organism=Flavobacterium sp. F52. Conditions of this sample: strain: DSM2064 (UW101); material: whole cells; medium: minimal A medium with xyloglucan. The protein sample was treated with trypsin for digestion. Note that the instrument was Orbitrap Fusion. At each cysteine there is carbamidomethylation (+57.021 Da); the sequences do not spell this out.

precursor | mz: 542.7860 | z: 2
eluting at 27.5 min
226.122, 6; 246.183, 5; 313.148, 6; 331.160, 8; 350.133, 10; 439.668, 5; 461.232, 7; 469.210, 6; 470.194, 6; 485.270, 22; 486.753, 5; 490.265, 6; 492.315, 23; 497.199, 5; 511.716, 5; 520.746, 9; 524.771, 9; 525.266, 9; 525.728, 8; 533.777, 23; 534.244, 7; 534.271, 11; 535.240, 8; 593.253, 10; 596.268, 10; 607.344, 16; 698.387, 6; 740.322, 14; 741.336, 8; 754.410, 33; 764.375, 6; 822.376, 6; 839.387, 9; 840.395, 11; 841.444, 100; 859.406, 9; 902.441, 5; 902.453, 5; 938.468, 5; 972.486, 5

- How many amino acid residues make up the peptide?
  9 amino acid residues.

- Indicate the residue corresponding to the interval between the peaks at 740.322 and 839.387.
  They sit 99.065 apart, and that matches valine (V) (residue mass 99.068).

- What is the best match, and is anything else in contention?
  DKSFDFVVK - very high

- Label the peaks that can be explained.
  841.444 -> y(7); 754.410 -> y(6); 492.315 -> y(4); 533.777 -> prec-H2O 2+; 485.270 -> y(8) 2+; 607.344 -> y(5); 740.322 -> b(6); 534.271 -> prec-NH3 2+; 350.133 -> internal SFD; 593.253 -> b(5); 839.387 -> b(7); 331.160 -> b(3); 226.122 -> b(2)-H2O; 313.148 -> b(3)-H2O; 822.376 -> b(7)-NH3; 938.468 -> b(8); 497.199 -> internal SFDF; 246.183 -> y(2)

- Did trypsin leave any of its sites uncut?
  1 altogether: after K2.